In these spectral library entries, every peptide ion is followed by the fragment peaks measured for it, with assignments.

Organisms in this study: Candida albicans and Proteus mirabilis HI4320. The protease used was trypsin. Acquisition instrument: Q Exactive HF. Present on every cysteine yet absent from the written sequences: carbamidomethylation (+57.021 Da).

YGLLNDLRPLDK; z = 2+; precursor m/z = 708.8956
120.08;3389
129.10;3618 (y1-H2O)
130.09;2274 (y1-NH3)
136.08;10000 (imm. Y)
143.12;1674 (int. GL-CO)
147.11;3611 (y1)
152.06;1006
166.06;905
171.11;1375 (int. GL)
173.13;1788
175.12;2306
183.15;1199 (int. PL-CO)
199.18;1726
211.14;773 (int. PL)
221.09;9727 (b2)
228.13;920 (int. LN)
237.13;1290
262.14;2179 (y2)
270.19;883
289.15;1887
326.17;1188 (int. PLD)
334.18;6182 (b3)
343.16;1096 (int. LND)
472.28;3662 (y4)
595.35;1677
612.35;936
613.36;2268
628.38;1630 (y5)
741.46;8447 (y6)
824.42;2134
842.43;1830
856.49;2360 (y7)
937.51;1052
946.52;878
953.50;873 (y8-NH3)
970.53;6523 (y8)
1069.56;845
1083.62;3340 (y9)
1253.70;1163
1277.71;759
Confidence: 0.99

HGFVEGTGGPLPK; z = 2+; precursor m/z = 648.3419
120.08;1729 (imm. F)
129.10;4915 (y1-H2O)
130.09;1884 (y1-NH3)
133.04;2332
136.08;1304
147.11;3726 (y1)
167.09;1302 (a2)
169.10;1179
175.12;1899
183.15;3740
195.09;6182 (b2)
202.08;2262
211.14;1812
226.15;2678 (y2-H2O)
244.17;9937 (y2)
254.08;1256
271.10;1205
290.08;1912
297.19;1205
312.19;1022
324.15;2812 (b3-H2O)
325.19;1069 (int. GGPL)
333.19;2152
342.15;2974 (b3)
402.25;1251
437.15;1571
441.23;1332 (b4)
542.26;1437
559.28;10000
658.35;2271
699.40;1382
805.42;3779
806.41;1261
824.37;1232 (b9-H2O)
842.38;2961 (b9)
896.49;1620
934.46;1743
1024.51;1309 (a11)
1052.51;1302 (b11)
1158.61;1227 (y12)
Confidence: 0.99

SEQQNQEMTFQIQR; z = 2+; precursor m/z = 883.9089
129.07;2808
146.09;2566
175.12;7539 (y1)
189.09;5845 (a2)
217.08;5474 (b2)
226.08;2412
226.12;2571
239.11;3037
240.10;6431
243.11;3362 (int. QN)
257.12;4429 (int. QQ)
286.15;2729 (y2-NH3)
296.15;3591
297.16;4905
303.18;7480 (y2)
311.17;2235
324.15;3818
340.20;2045
345.14;3259 (b3)
354.14;3550
368.19;4839
394.17;2686
416.26;6577 (y3)
437.22;2396
465.21;5781
493.24;3354
544.32;6670 (y4)
564.28;10000
581.30;3630
682.35;2045
691.39;7520 (y5)
792.44;9741 (y6)
923.48;9854 (y7)
1052.51;9131 (y8)
1163.54;2129
1180.58;4941 (y9)
1277.59;2537 (y10-NH3)
1294.62;7007 (y10)
1422.67;2404 (y11)
1443.75;2416
Confidence: 0.99